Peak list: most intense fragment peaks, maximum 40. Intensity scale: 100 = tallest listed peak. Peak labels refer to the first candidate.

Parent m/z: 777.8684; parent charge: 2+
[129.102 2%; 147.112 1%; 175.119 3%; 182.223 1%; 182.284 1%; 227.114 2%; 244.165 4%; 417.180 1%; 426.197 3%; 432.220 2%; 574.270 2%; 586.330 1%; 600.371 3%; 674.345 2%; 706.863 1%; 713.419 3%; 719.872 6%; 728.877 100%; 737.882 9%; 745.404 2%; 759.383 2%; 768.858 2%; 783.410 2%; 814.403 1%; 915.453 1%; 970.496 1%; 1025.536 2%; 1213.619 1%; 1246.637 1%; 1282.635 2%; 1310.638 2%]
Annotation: 175.119 y1 +R, 432.220 y3 +QE, 674.345 y5 +LE, 814.403 y7-H3PO4, 915.453 y8-H3PO4, 1213.619 y11-H3PO4, 227.114 b2-NH3, 783.410 b8-H3PO4, 1025.536 b10-H3PO4, 1282.635 b12-H3PO4, 728.877 precursor-H3PO4 2+, 768.858 precursor-H2O 2+
Rank 1: SRLNATAS[Phospho]LEQER - strong
PTMs: phosphorylation on S8
Formula: C59H104N21O26P
Theoretical neutral mass: 1553.7199 Da
Share of listed intensity explained: 72%
Bonds covered: 3 of 12
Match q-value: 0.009
Taxon: Homo sapiens
Residues the ladder does not order: S1-S8, L9-E10, Q11-E12

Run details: The sample was obtained from Homo sapiens. The digesting enzyme was trypsin. Precursors were fragmented using HCD; instrument: Q Exactive.